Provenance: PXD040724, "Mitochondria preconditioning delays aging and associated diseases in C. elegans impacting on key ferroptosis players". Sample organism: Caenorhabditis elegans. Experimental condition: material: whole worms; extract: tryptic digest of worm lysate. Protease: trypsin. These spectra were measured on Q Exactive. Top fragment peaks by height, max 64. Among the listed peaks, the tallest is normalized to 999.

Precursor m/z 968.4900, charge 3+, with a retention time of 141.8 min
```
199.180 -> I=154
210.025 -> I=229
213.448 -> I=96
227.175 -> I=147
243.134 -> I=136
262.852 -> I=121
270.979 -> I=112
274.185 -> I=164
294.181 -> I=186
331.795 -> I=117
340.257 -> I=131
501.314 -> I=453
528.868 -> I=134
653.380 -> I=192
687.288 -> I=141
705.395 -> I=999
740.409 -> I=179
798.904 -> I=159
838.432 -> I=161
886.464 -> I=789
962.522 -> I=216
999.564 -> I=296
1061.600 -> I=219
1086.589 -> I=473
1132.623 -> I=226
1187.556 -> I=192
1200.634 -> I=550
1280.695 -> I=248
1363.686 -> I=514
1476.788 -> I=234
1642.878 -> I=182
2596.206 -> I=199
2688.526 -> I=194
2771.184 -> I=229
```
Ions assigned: 274.185 y2 +VR; 501.314 y5 +GGI; 886.464 y8 +EQQ; 999.564 y9 +I; 1086.589 y10 +S; 1200.634 y11 +N; 1363.686 y12 +Y; 1476.788 y13 +L; 740.409 y7-NH3; 243.134 int IE
Candidate: GAPVSAAASSGGSDALQLYNSIEQQGGIVR [fairly high]
Elemental formula: C122H199N37O45
Theoretical neutral mass: 2902.4421 Da
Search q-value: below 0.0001
Measured neutral mass: 2902.448 Da
Residues whose order the peaks leave open: G1-Q17, E23-Q25, G26-I28, V29-R30
Likely co-fragmented peptide: LILEGMFAVSGIPAKDFK, charge 2, m/z 968.53; its peaks: 227.175 b2; 294.181 y2; 340.257 b3; 705.395 y6; 1061.600 y10; 1642.878 b16